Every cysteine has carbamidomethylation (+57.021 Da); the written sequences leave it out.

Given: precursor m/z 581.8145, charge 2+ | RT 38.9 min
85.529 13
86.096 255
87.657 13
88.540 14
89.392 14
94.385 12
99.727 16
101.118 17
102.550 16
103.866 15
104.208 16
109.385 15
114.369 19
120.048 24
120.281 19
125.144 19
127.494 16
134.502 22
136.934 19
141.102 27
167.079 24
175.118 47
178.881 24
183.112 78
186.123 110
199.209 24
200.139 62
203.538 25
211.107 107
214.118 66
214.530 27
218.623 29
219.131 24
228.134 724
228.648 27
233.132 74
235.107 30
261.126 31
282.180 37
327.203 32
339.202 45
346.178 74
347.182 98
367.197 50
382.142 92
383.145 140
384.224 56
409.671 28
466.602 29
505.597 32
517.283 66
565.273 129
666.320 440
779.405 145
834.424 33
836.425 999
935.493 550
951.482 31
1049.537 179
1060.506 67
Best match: INVGLTFNER
Confidence: 0.99
Modified residues: none | Formula: C51H83N15O16 | Mass error: +0.2 ppm | Bond coverage: 7 of 9 | Precursor neutral mass: 1161.614 Da
Fragment ions: 86.096: L/I immonium, 175.118: y1, 186.123: internal NV-CO, 200.139: a2, 211.107: b2-NH3, 214.118: internal NV, 228.134: b2, 327.203: b3, 367.197: b4-NH3, 384.224: b4, 565.273: y4, 666.320: y5, 779.405: y6, 836.425: y7, 935.493: y8, 1049.537: y9

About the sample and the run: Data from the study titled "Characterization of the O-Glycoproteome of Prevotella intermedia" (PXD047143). Source species: Prevotella intermedia ATCC 25611 = DSM 20706. Prevotella intermedia was fractionated into membrane, soluble, detergent-extracted inner membrane and outer membrane vesicle samples to characterise its O-glycoproteome. Some membrane and vesicle samples were partially deglycosylated with trifluoromethanesulfonic acid. Proteins were separated by SDS-PAGE into 12 gel segments, digested and analysed by LC-MS/MS. Sample details: strain: ATCC 25611. Protein cleavage by trypsin. For these measurements the instrument was Orbitrap Fusion Lumos.